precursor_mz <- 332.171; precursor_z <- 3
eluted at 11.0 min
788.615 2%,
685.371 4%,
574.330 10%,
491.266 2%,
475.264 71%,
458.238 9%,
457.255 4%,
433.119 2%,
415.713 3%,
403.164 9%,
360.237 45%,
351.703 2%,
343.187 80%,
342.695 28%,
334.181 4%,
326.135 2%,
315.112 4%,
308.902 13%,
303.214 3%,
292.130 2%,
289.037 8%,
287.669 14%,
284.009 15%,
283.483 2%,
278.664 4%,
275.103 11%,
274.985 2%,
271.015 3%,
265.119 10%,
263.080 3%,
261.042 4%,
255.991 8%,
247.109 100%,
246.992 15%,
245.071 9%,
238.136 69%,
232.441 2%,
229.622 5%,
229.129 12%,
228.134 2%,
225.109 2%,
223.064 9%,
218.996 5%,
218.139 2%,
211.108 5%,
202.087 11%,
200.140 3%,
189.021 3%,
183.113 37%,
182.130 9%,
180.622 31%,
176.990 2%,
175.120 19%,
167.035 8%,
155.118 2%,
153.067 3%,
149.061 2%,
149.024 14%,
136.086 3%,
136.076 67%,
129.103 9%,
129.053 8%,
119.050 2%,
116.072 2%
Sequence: EYQVN[Deamidated]GKR
How sure: very strong
Elemental formula: C42H67N13O15
Calculated monoisotopic mass: 993.4880 Da
Bond coverage: 6 of 7
Observed mass: 993.491 Da
Stretches of unproven order: E1-Y2
Assigned peaks: [(175.120, "y1+"), (303.214, "y2+"), (360.237, "y3+"), (180.622, "y3++"), (475.264, "y4+"), (238.136, "y4++"), (574.330, "y5+"), (287.669, "y5++"), (351.703, "y6++"), (457.255, "y4-H2O+"), (458.238, "y4-NH3+"), (229.622, "y4-NH3++"), (685.371, "y6-NH3+"), (343.187, "y6-NH3++"), (275.103, "b2-H2O+"), (403.164, "b3-H2O+"), (265.119, "a2+"), (200.140, "int. QV-CO"), (228.134, "int. QV"), (292.130, "int. YQ"), (136.076, "immonium Y")]

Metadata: The biological source of the sample is Homo sapiens. Protease: trypsin. Fragmentation = HCD.